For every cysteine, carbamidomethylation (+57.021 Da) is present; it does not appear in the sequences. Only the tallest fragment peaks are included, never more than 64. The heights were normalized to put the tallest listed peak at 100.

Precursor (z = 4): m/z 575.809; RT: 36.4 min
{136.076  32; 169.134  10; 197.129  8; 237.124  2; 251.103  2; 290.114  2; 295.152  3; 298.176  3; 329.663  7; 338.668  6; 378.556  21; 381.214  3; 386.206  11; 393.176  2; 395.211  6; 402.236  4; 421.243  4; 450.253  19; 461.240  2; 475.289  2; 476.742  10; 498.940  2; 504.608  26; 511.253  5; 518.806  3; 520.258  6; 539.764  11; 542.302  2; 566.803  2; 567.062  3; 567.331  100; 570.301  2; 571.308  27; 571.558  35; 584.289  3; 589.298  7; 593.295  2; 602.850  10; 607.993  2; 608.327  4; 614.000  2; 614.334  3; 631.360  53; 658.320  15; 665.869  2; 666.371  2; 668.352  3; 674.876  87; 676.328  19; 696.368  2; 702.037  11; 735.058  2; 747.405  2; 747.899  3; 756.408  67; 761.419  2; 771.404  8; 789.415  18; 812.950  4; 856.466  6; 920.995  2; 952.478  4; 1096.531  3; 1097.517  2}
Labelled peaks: imm. Y = 136.076 | a2+ = 169.134 | b2+ = 197.129 | int YS = 251.103 | b3+ = 298.176 | y10+++ = 378.556 | int TYQ = 393.176 | y11+++ = 402.236 | y12+++ = 421.243 | y13+++ = 450.253 | b4+ = 461.240 | y8++ = 475.289 | y14+++ = 504.608 | y9++ = 518.806 | y15+++ = 542.302 | y10++ = 567.331 | y16+++ = 571.308 | precursor-NH3++++ = 571.558 | b5+ = 589.298 | y11++ = 602.850 | y17+++ = 614.000 | y17+++ iso1 = 614.334 | y12++ = 631.360 | b6-H2O+ = 658.320 | y13-H2O++ = 665.869 | y13-H2O++ iso1 = 666.371 | y18+++ = 668.352 | y13++ = 674.876 | b6+ = 676.328 | y19+++ = 702.037 | y20+++ = 735.058 | y14-H2O++ = 747.405 | y14-NH3++ = 747.899 | y14++ = 756.408 | a7+ = 761.419 | b7-H2O+ = 771.404 | b7+ = 789.415 | y15++ = 812.950 | y16++ = 856.466 | b8+ = 952.478 | b10+ = 1096.531
Sequence: PVTYQSLYSGAPSHLGIPRTR (near certain)
Mods: none
Monoisotopic mass: 2299.2073 Da
Order not fixed by the main ion series: H14-R21

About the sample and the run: Recorded for this sample: run type: standard. Precursors were fragmented using HCD. The peptides are synthetic standards.